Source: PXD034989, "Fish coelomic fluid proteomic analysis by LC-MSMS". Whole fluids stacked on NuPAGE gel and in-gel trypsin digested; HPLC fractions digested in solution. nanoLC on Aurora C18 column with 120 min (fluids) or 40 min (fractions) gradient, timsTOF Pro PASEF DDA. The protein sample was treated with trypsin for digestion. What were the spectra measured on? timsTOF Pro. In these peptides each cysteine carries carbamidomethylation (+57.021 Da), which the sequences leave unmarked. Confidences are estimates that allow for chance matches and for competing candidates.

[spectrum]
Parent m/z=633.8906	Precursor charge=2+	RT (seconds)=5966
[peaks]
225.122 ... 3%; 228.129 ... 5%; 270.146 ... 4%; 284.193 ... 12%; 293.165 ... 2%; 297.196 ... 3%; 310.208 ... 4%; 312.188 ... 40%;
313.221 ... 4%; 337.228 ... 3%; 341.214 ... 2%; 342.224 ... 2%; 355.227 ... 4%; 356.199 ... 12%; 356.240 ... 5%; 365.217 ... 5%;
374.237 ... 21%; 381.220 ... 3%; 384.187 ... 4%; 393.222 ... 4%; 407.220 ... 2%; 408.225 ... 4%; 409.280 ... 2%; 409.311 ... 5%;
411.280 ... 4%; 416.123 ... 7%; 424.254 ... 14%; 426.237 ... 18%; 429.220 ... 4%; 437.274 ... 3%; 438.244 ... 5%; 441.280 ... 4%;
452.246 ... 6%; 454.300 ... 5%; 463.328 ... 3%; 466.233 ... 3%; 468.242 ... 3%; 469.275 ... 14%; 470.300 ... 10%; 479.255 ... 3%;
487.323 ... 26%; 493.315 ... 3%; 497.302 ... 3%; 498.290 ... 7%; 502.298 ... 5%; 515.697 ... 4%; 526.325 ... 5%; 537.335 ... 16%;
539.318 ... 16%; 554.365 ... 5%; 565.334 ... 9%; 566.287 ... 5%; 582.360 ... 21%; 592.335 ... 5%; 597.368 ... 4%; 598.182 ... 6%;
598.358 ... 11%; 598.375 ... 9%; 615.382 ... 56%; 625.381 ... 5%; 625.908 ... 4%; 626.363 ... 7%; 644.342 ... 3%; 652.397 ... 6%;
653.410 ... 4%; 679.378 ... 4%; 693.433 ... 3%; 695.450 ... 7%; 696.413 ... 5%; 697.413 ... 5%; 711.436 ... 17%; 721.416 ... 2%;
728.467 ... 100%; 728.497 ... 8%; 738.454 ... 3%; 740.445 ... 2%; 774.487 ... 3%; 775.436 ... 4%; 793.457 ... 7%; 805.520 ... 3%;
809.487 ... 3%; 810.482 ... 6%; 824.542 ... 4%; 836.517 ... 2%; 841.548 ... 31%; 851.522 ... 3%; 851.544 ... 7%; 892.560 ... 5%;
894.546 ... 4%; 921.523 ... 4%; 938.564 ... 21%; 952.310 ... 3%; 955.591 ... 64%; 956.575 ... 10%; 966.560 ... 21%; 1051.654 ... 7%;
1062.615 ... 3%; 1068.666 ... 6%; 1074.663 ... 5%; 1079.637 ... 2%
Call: TLPVQLQLGAVK
Confidence in the match: 0.85
Alternatives: TPLVQLQLGAVK, 0.05
Mods: none | Chemical formula: C58H103N15O16 | Calculated mass: 1265.7707 Da | Precursor error: -3.2 ppm | Backbone bonds with an ion: 5 of 11 | Precursor neutral mass: 1265.767 Da | Order not fixed by the main ion series: T1-P3, V4-Q5, G9-K12
Identified fragments, taking the likeliest candidate: 284.193 a3, 312.188 b3, 374.237 y4, 469.275 internal VQLQ, 470.300 y5-NH3, 487.323 y5, 539.318 b5, 598.358 y6-NH3, 615.382 y6, 625.381 p-NH3 2+, 652.397 b6, 711.436 y7-NH3, 728.467 y7, 938.564 y9-NH3, 955.591 y9